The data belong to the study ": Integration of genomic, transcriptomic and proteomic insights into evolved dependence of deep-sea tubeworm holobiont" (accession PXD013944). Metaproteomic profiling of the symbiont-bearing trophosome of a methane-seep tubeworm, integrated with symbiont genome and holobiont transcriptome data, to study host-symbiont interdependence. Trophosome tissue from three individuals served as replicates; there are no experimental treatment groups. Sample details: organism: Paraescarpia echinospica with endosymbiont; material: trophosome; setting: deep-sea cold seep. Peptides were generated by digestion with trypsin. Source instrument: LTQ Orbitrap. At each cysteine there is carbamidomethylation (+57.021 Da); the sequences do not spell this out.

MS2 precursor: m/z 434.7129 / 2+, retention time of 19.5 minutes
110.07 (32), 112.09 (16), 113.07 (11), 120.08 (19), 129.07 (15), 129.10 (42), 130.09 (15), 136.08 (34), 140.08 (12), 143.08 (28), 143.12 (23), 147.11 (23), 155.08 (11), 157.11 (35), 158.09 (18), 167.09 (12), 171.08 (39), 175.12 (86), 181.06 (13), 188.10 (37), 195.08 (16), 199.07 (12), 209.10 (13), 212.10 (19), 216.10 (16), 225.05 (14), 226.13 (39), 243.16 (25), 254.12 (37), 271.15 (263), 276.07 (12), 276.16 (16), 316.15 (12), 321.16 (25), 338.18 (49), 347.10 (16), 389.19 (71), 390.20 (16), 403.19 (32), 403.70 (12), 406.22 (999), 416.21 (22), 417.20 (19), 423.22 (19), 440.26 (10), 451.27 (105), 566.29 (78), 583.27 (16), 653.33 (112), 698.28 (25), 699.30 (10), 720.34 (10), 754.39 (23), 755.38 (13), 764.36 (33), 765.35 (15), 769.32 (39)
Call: QSSDIYR
Certainty: firm
Mods: none; Elemental formula: C36H57N11O14; Precursor mass error: +3.0 ppm; Share of listed intensity explained: 23%; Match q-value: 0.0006
Fragment assignments: 175.12 [y1], 338.18 [y2], 451.27 [y3], 566.29 [y4], 653.33 [y5], 216.10 [b2], 157.11 [y1-H2O], 158.09 [y1-NH3], 321.16 [y2-NH3], 199.07 [b2-NH3], 188.10 [a2], 316.15 [int. SDI], 112.09 [imm. R-NH3], 136.08 [imm. Y]